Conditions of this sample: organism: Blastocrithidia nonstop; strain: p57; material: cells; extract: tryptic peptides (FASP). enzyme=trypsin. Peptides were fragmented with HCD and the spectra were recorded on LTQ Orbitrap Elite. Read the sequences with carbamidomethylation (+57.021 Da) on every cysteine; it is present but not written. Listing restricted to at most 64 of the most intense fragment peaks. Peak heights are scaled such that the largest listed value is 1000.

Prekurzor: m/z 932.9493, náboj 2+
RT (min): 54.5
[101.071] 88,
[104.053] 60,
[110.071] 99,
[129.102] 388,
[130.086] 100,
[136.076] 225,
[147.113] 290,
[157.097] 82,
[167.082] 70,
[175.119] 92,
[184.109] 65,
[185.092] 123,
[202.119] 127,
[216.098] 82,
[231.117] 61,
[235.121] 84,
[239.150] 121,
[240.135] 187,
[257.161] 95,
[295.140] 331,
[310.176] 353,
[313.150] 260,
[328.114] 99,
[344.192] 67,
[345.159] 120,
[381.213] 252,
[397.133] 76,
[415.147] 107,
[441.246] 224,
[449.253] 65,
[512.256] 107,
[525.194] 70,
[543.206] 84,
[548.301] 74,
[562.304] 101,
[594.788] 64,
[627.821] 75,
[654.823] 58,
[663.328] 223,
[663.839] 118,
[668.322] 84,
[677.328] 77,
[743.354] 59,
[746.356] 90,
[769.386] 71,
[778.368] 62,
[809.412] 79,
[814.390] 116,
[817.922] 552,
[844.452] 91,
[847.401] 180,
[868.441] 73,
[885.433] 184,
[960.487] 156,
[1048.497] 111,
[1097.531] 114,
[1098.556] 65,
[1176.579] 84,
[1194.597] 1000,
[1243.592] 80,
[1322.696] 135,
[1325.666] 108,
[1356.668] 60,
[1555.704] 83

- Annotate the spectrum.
  y1 at 147.113, y2 at 310.176, y3 at 381.213, y4 at 512.256, y6 at 746.356, y7 at 847.401, y8 at 960.487, y10 at 1194.597, y11 at 1322.696, y13++ at 769.386, y14++ at 817.922, b3 at 328.114, b4 at 415.147, b5 at 543.206, b12++ at 677.328, b14 at 1555.704, b14++ at 778.368, y1-H2O at 129.102, y1-NH3 at 130.086, y10-H2O at 1176.579, y14-NH3++ at 809.412, b4-H2O at 397.133, b5-H2O at 525.194, b11-H2O++ at 594.788, b12-H2O++ at 668.322, internal-PS-CO at 157.097, internal-PS-H2O at 167.082, internal-PS at 185.092, internal-SQ at 216.098, internal-PH at 235.121, internal-QK at 257.161, internal-PSQ-H2O at 295.140, internal-PSQ at 313.150, internal-SQK at 344.192, internal-PSQK at 441.246, internal-PHLT at 449.253, imm Q at 101.071, imm M at 104.053, imm H at 110.071, imm Y at 136.076

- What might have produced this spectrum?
  DDPSQKPHLTSFMAYK
Reliability: 0.99

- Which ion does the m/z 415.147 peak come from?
  At m/z 415.147 the ion is b4, which denotes the first 4 residues (DDPS), charge 1+.